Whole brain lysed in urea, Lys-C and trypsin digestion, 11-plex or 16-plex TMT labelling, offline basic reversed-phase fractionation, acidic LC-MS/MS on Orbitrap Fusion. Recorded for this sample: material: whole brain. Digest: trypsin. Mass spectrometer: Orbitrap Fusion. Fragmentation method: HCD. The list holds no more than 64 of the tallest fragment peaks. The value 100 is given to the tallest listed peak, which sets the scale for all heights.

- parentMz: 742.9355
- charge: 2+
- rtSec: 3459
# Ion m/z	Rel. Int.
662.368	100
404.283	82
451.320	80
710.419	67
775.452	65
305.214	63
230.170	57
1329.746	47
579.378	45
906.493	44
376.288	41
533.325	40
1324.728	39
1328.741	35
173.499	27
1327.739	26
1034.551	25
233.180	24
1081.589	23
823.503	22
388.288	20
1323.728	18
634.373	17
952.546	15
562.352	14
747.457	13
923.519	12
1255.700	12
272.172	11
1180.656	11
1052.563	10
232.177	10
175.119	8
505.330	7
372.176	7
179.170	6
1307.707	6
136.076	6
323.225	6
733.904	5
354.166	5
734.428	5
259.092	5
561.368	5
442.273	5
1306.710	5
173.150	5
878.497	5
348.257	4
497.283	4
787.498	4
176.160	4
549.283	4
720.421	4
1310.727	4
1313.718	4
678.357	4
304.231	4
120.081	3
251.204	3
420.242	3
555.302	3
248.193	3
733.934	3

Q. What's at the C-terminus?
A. That is lysine (K).

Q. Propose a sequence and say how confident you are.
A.
1. (tmtpro)-VEEIMQK(tmtpro)	almost certain

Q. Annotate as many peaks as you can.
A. b3 at 662.368; b1 at 404.283; y1 at 451.320; y3 at 710.419; b4 at 775.452; cleaved tag at 305.214; y2 at 579.378; b5 at 906.493; a1 at 376.288; b2 at 533.325; b6 at 1034.551; y6 at 1081.589; y4 at 823.503; a3 at 634.373; y5 at 952.546; y2-NH3 at 562.352; a4 at 747.457; a2 at 505.330; int. EEI at 372.176; int. EEI-H2O at 354.166; p-NH3^2 at 734.428; int. EE at 259.092; y2-H2O at 561.368; a5 at 878.497; p-H2O^2 at 733.934

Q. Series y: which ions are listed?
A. y1, y2, y3, y4, y5 and y6.

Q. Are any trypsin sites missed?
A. Zero.